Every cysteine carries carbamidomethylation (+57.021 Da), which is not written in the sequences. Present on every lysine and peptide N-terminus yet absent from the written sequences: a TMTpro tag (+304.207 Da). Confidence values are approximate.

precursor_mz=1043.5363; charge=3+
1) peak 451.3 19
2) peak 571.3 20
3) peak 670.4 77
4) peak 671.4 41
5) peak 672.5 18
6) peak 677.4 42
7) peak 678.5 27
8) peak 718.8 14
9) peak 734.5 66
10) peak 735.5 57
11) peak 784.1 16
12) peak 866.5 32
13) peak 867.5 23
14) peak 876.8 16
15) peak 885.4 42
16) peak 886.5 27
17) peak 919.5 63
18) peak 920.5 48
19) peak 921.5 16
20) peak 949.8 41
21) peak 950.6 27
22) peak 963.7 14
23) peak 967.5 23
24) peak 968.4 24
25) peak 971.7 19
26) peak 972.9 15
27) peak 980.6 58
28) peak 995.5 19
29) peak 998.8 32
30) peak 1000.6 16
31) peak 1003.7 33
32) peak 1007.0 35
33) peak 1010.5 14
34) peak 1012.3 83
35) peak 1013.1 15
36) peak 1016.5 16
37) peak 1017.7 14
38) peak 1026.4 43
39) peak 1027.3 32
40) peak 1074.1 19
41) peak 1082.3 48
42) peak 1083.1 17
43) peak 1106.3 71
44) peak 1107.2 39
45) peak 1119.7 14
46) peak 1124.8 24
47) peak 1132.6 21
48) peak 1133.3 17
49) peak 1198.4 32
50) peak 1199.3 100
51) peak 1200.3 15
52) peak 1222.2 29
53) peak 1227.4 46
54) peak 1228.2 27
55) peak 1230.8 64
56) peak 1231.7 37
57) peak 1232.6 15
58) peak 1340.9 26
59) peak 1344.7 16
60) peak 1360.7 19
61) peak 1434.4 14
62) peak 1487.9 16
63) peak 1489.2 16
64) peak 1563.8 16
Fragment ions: y1 +K at 451.3, y3 +PE at 677.4, y4 +G at 734.5, y6 +GQ at 919.5, y9 +NAQ at 1232.6, y10 +Q at 1360.7, b2 +EH at 571.3, b3 +V at 670.4, b5 +PV at 866.5, b6 +T at 967.5, b11²⁺ at 784.1, b13²⁺ +SD at 885.4, b19²⁺ at 1198.4, b3 M+1 at 671.4
Peptide matches:
- EHVPVTPQCTLSDQNAQGQGPEK 99%
Mods: only the fixed ones | Precursor mass error: +0.5 ppm | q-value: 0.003 | Protein match: Tyrosine-protein phosphatase non-receptor type 13 (PTPN13, Q12923) | Location: 1459-1481 | Precursor neutral mass: 3127.587 Da | Order taken from the database: E1-H2, P4-V5, P7-L11, S12-D13, N15-Q17, G18-Q19, P21-E22

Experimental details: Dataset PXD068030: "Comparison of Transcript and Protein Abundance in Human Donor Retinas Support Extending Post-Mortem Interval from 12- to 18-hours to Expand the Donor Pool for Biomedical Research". The sample originates from Homo sapiens. Sample details: material: retina (macular punch inferior to fovea); mixed in multiplex: post-mortem interval 12 h and 18 h, 7 donors; fraction: high pH fraction 21% acetonitrile. enzyme=trypsin. These are CID spectra acquired on Orbitrap Eclipse. Fragment masses are of low resolution, good to about 0.5 m/z.